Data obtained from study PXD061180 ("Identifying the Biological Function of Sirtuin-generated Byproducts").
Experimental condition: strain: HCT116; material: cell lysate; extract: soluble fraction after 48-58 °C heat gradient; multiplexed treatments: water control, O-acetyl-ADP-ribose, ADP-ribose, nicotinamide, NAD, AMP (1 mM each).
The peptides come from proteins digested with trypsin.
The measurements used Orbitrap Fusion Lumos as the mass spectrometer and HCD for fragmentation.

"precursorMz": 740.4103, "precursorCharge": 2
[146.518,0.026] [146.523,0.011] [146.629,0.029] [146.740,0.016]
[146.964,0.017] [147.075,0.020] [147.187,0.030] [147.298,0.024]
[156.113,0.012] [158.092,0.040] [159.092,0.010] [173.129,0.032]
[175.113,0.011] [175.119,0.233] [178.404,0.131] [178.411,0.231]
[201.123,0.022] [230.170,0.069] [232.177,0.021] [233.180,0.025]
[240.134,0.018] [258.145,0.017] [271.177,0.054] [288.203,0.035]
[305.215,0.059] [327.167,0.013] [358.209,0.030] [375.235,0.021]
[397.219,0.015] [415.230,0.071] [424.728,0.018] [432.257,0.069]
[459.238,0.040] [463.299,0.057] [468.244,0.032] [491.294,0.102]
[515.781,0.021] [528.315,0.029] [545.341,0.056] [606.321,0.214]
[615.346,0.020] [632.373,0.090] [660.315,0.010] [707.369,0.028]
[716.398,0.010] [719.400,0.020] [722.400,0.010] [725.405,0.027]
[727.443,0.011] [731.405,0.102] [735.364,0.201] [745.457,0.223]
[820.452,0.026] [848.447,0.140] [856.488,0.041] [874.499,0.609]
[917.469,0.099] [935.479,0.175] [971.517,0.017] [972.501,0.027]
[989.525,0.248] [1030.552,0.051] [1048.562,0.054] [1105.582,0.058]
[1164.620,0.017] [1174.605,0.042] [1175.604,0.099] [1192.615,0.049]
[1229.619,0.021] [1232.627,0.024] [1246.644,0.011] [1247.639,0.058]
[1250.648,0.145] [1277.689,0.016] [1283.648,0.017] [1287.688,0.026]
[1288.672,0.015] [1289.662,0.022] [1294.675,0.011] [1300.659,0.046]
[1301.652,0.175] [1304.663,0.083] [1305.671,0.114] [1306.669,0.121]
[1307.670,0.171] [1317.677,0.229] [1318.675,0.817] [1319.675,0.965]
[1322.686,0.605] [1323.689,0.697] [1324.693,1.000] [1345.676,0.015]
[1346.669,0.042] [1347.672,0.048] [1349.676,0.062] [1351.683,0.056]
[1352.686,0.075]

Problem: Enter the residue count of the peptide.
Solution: It has 10 residues.

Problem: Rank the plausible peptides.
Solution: [TMTpro]-WDEISIGSLR, probability 99%

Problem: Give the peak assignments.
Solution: 175.119 [y1], 288.203 [y2], 375.235 [y3], 432.257 [y4], 545.341 [y5], 632.373 [y6], 745.457 [y7], 874.499 [y8], 989.525 [y9], 491.294 [b1], 606.321 [b2], 735.364 [b3], 848.447 [b4], 935.479 [b5], 1048.562 [b6], 1105.582 [b7], 1192.615 [b8], 158.092 [y1-NH3], 271.177 [y2-NH3], 358.209 [y3-NH3], 415.230 [y4-NH3], 528.315 [y5-NH3], 615.346 [y6-NH3], 727.443 [y7-H2O], 856.488 [y8-H2O], 971.517 [y9-H2O], 972.501 [y9-NH3], 917.469 [b5-H2O], 1030.552 [b6-H2O], 1174.605 [b8-H2O], 1287.688 [b9-H2O], 463.299 [a1], 707.369 [a3], 820.452 [a4], 1164.620 [a8], 731.405 [p-H2O++], 240.134 [internal-SIG-H2O], 258.145 [internal-SIG], 159.092 [W immonium], 305.215 [whole tag]

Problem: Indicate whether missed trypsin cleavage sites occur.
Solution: The peptide contains none.

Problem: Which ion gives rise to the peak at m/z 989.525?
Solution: At m/z 989.525 the ion is y9, which denotes the last 9 residues (DEISIGSLR), charge 1+.

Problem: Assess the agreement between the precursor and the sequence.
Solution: Computed m/z 740.4100, giving +0.4 ppm error.